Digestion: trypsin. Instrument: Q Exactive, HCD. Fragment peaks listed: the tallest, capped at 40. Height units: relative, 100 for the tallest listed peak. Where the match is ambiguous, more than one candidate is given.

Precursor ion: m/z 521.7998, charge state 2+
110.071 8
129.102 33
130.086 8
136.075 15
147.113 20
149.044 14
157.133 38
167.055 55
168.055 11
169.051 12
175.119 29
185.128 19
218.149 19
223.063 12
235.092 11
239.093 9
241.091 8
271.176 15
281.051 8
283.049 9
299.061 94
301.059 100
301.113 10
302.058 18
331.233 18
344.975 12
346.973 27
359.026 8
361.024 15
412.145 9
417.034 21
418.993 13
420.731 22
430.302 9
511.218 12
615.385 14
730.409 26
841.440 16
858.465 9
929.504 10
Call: LAQDGQVLAK
Confidence in the match: 0.99
Modifications: none; Formula: C45H79N13O15; Mass error: +3.1 ppm; Intensity explained: 33%; Cleavages seen: 8 of 9; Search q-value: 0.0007
Peaks accounted for: 129.10 [y1-H2O]; 130.09 [y1-NH3]; 147.11 [y1]; 157.13 [a2]; 185.13 [b2]; 218.15 [y2]; 301.11 [int QDG]; 331.23 [y3]; 420.73 [y8-H2O++]; 430.30 [y4]; 615.39 [y6]; 730.41 [y7]; 841.44 [y8-NH3]; 858.47 [y8]; 929.50 [y9]